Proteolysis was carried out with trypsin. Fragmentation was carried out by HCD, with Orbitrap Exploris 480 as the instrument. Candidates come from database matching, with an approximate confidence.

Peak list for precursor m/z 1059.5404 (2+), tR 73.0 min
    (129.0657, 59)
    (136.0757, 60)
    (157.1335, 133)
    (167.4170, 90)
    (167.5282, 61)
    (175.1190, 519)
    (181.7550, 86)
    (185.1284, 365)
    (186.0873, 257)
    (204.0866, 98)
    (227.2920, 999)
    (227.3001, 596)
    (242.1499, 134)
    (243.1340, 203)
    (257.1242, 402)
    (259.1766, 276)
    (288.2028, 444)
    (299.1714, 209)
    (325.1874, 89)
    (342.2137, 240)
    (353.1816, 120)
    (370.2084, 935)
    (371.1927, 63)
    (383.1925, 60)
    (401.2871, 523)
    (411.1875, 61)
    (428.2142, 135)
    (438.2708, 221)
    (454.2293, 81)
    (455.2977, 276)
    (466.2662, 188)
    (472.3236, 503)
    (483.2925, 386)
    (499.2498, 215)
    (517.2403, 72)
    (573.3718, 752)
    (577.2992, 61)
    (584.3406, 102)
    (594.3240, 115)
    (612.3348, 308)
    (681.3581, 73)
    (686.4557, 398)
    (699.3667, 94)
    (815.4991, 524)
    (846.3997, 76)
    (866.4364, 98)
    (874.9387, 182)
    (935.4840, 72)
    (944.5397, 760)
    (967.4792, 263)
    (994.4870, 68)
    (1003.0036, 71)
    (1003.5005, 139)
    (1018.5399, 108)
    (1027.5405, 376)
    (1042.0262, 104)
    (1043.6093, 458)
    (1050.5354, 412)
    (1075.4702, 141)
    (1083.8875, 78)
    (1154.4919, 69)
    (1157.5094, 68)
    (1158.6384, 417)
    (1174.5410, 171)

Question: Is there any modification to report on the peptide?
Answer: Yes, namely oxidation on M8.

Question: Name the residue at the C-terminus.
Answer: Arginine, written R.

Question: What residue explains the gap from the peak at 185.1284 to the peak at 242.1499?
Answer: The spacing comes out at 57.0215. That corresponds to glycine (G), residue mass 57.0215.

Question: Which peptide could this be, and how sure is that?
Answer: LAGQLESM[Oxidation]NDVEELTALLR (99%)

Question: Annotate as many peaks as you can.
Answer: {"b4": 370.2084, "y8": 944.5397, "y5": 573.3718, "y7": 815.4991, "y3": 401.2871, "y1": 175.1190, "y4": 472.3236, "y9": 1043.6093, "y2": 288.2028, "y10": 1158.6384, "precursor-H2O++": 1050.5354, "AGQ internal": 257.1242, "y6": 686.4557, "b5": 483.2925, "precursor-CH4SO++": 1027.5405, "b2": 185.1284, "b6": 612.3348, "y4-NH3": 455.2977, "y17++": 967.4792, "GQ internal": 186.0873, "a4": 342.2137, "GQL internal": 299.1714, "LE internal": 243.1340, "b5-NH3": 466.2662, "y15++": 874.9387, "b11": 1174.5410, "b10": 1075.4702, "y18++ isotope": 1003.5005, "GQLE internal": 428.2142, "b3": 242.1499, "a2": 157.1335, "b4-NH3": 353.1816, "b6-H2O": 594.3240, "a6": 584.3406, "b7": 699.3667, "b8": 846.3997, "b7-H2O": 681.3581, "y17-CH4SO++": 935.4840, "y18++": 1003.0036, "y18-NH3++": 994.4870, "b11-NH3": 1157.5094, "QLE internal": 371.1927, "AG internal": 129.0657}

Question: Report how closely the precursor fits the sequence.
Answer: Since the calculated m/z is 1059.5410, the error works out to -0.6 ppm.

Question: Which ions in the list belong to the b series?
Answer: b2, b3, b4, b5, b6, b7, b8, b10 and b11.